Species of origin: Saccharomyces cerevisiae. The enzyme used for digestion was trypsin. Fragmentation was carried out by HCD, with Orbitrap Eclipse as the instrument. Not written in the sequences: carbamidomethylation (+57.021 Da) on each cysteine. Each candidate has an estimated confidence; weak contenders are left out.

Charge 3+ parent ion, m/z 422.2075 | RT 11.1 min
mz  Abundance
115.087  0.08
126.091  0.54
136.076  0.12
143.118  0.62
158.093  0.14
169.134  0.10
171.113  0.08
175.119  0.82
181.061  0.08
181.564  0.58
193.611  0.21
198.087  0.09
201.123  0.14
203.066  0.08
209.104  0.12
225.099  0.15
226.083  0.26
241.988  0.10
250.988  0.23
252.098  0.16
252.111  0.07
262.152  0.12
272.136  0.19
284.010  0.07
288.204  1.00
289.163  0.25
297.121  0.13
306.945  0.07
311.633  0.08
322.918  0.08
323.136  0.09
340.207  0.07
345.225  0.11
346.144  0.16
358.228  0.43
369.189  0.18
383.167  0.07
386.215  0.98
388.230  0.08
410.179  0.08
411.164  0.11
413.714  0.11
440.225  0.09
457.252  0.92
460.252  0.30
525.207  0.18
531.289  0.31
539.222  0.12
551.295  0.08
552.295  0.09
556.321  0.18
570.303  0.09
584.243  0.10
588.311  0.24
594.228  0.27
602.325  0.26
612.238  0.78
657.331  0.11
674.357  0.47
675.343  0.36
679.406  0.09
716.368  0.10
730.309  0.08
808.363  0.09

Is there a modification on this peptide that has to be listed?
Negative.

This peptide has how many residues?
The peptide has 12 residues.

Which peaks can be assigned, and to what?
- 158.093: y(1)-NH3
- 175.119: y(1)
- 193.611: y(3) 2+
- 203.066: b(2)
- 272.136: y(2)-NH3
- 289.163: y(2)
- 346.144: b(7)-H2O 2+
- 369.189: y(3)-NH3
- 383.167: a(4)
- 386.215: y(3)
- 410.179: SAHN internal
- 411.164: b(4)
- 440.225: y(4)-NH3
- 457.252: y(4)
- 525.207: b(5)
- 556.321: y(5)
- 584.243: a(6)
- 594.228: b(6)-H2O
- 612.238: b(6)
- 808.363: b(8)

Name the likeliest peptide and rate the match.
DSAHNSPVAPNR 0.99